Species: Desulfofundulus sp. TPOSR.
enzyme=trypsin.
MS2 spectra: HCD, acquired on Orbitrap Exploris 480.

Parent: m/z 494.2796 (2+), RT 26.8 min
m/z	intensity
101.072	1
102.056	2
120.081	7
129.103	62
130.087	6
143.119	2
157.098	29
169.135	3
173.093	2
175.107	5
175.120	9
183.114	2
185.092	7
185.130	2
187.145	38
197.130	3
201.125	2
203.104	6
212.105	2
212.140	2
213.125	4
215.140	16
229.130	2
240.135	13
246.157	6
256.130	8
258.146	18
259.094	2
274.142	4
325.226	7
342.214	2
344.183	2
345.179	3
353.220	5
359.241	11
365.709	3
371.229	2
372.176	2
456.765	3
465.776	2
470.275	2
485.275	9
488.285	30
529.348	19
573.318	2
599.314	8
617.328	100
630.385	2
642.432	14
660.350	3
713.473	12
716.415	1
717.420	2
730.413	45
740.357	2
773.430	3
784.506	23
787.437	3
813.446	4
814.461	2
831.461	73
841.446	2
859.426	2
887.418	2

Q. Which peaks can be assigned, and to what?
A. 175.120: y1; 246.157: y2; 359.241: y3; 488.285: y4; 617.328: y5; 730.413: y6; 365.709: y6 2+; 831.461: y7; 157.098: b2; 258.146: b3; 371.229: b4; 813.446: b8; 229.130: y2-NH3; 342.214: y3-NH3; 470.275: y4-H2O; 599.314: y5-H2O; 456.765: y8-H2O 2+; 240.135: b3-H2O; 353.220: b4-H2O; 129.103: a2; 485.275: prec-H2O 2+; 183.114: internal VT-H2O; 185.130: internal LA; 187.145: internal TL-CO; 197.130: internal TL-H2O; 201.125: internal VT; 215.140: internal TL; 259.094: internal EE; 344.183: internal TLE; 372.176: internal LEE; 102.056: immonium E

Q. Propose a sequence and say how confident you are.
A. GVTLEELAR
Match probability: 0.99
Looks chimeric with: TTAALGLALR (2+), giving 203.104: b2; 274.142: b3; 345.179: b4; 529.348: y5; 642.432: y6; 713.473: y7; 784.506: y8